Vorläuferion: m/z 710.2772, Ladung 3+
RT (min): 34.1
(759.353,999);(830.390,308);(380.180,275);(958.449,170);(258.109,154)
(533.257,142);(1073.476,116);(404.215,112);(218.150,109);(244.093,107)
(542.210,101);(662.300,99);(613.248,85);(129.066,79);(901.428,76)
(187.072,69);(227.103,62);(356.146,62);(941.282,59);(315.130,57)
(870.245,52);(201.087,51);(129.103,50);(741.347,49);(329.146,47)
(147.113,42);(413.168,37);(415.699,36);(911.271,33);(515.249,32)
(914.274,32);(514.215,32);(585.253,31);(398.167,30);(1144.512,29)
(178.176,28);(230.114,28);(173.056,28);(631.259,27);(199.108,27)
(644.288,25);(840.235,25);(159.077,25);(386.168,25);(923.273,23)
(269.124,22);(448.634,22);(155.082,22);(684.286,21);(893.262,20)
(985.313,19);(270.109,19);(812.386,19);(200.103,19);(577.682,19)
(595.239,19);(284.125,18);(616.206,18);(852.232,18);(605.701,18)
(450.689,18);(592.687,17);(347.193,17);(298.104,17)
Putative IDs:
* AGEASAESTGAADGAAPEEGEAK plus an iron(III) ion in place of three protons (+52.911 Da), site not determined: 90%
Protein match: Brain acid soluble protein 1 (Basp1, Q91XV3)
Residues: 124-146
Organism: Mus musculus
Peak assignments: 129.066 -> b2, 129.103 -> y1-H2O, 147.113 -> y1, 159.077 -> int. AS, 173.056 -> int. DG, 187.072 -> int. GE, 199.108 -> int. PE-CO, 200.103 -> int. GAA, 201.087 -> int. EA, 218.150 -> y2, 227.103 -> int. PE, 230.114 -> a3, 244.093 -> int. ADG, 258.109 -> b3, 315.130 -> int. GAAD, 329.146 -> b4, 347.193 -> y3, 356.146 -> int. PEE, 380.180 -> y7^2+, 398.167 -> b5-H2O, 404.215 -> y4, 413.168 -> int. PEEG, 415.699 -> y8^2+, 515.249 -> y5-H2O, 533.257 -> y5, 542.210 -> int. PEEGE, 613.248 -> int. PEEGEA, 644.288 -> y6-H2O, 662.300 -> y6, 741.347 -> y7-H2O, 759.353 -> y7, 812.386 -> y8-H2O, 830.390 -> y8, 901.428 -> y9, 914.274 -> b10, 958.449 -> y10, 985.313 -> b11, 1073.476 -> y11, 1144.512 -> y12

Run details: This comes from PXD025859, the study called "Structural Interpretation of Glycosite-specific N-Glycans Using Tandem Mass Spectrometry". Digestion: trypsin. Recorded with HCD fragmentation (instrument: Orbitrap Fusion Lumos).